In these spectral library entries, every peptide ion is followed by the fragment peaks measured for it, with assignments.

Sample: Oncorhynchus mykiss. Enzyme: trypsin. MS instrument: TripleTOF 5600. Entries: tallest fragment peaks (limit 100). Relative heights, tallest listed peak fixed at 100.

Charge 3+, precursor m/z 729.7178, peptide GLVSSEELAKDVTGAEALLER
201.0806 11
203.1181 8
212.1052 8
215.1512 8
221.1254 28
226.1234 10
228.1382 15
232.1183 8
234.1734 8
243.1343 24 internal-EL
256.1351 11
259.0981 13
270.1808 19 b3
283.1436 21
304.1640 13 y2
311.1566 11
313.1918 10
326.1861 10
357.2234 13
385.1876 12
417.2513 21 y3
433.1716 13
508.2805 8
528.2161 16
530.3351 19 y4
572.3085 10
599.2925 11
601.3609 53 y5
658.3729 11
693.3677 11
702.3301 13 b7
743.4120 11 y14²⁺
751.4429 11
801.4518 24 y7
854.3880 49
858.4611 100 y8
871.3912 13
915.9904 16 y17²⁺
916.4789 16
959.4966 95 y9
959.9768 16
967.4700 24
993.4588 11
1009.0399 21 y19²⁺
1009.5262 10
1058.5847 24 y10
1060.5780 8
1097.5308 16
1129.5637 24 b11
1147.6235 13
1148.6096 11
1149.7006 8
1173.6063 67 y11
1210.6042 8
1214.6169 8
1228.6389 13 b12
1229.6022 8
1248.5806 10
1301.7262 37 y12
1330.6816 5
1331.4677 5
1339.6526 8
1354.7468 5 y13-H2O
1372.7490 11 y13
1418.5968 5
1461.7411 5
1471.7117 5
1499.6554 3
ID confidence: 99%

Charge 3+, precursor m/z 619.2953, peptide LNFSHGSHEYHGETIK
202.0831 18
203.0762 18
203.1295 18
207.1022 18
211.1030 36
225.1000 27
228.1358 100 b2
234.1273 27
260.2128 27
276.1533 36
282.1225 27 internal-SHG
288.1209 27 internal-GET
302.1319 63
355.2017 27
383.1831 54
389.2382 36
402.1880 36
462.2379 36 b4
547.3096 64 y5
562.8269 45
574.2746 36
581.9380 36
610.3139 90
610.7873 54
629.3048 54 y11²⁺
645.3190 36
653.2777 36
684.3652 54 y6
741.3373 64 y13²⁺
758.4346 36
847.3909 36
871.8898 47 y15²⁺
877.3987 36
907.3478 36
960.4799 27
961.4446 33
962.5253 54
976.4670 54 y8
986.5624 37
987.5455 36
987.6224 18
994.4750 63
994.5394 27
1034.4015 27
1054.4911 18
1063.4558 18
1082.4283 18
1091.4453 18
1123.5803 18
1172.5126 36 b10
1197.4872 18
1204.4824 27
1239.5616 27 y11-H2O
1257.5585 45
1257.6411 18
1309.5914 18 b11
1481.7126 18
1482.7109 36
1499.6564 10
1628.7596 81 y14
ID confidence: 99%